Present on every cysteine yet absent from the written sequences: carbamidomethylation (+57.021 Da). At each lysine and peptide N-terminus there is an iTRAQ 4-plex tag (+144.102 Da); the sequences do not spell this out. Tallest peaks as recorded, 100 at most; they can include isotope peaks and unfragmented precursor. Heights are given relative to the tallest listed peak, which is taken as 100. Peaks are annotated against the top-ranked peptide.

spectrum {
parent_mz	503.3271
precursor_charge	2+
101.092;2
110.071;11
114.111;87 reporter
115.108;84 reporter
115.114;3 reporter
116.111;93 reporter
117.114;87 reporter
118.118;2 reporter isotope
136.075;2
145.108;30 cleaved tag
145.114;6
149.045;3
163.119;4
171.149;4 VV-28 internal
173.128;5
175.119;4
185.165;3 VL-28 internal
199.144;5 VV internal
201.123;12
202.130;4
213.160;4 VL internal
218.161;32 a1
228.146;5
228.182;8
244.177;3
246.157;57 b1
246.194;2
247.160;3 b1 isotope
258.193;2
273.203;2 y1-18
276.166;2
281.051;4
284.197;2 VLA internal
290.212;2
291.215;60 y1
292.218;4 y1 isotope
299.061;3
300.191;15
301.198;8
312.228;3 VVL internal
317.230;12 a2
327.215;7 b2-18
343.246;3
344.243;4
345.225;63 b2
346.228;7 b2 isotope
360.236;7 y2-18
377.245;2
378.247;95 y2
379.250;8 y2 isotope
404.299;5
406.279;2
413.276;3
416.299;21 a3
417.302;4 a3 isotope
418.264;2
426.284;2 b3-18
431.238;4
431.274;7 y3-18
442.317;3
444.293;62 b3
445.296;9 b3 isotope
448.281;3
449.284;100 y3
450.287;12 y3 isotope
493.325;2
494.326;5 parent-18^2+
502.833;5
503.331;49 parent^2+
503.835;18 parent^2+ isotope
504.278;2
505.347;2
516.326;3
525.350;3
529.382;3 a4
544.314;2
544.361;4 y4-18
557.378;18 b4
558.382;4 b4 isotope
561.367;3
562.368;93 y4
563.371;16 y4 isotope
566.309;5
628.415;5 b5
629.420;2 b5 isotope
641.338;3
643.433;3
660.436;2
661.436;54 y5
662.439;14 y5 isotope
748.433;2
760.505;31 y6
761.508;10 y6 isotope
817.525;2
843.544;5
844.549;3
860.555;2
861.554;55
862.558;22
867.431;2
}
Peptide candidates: {"TVVLASK": "strong"}
Mods: only the fixed ones
Calculated monoisotopic mass: 1004.6474 Da
Precursor mass error: -7.7 ppm
From protein: Testis-expressed protein 101 (Tex101, Q9JMI7)

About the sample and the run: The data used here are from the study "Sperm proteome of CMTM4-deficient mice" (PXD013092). Sample organism: Mus musculus. Sample conditions: material: sperm; itraq mix: Cmtm4 knockout and wild type. Digestion: trypsin. Recorded on Q Exactive.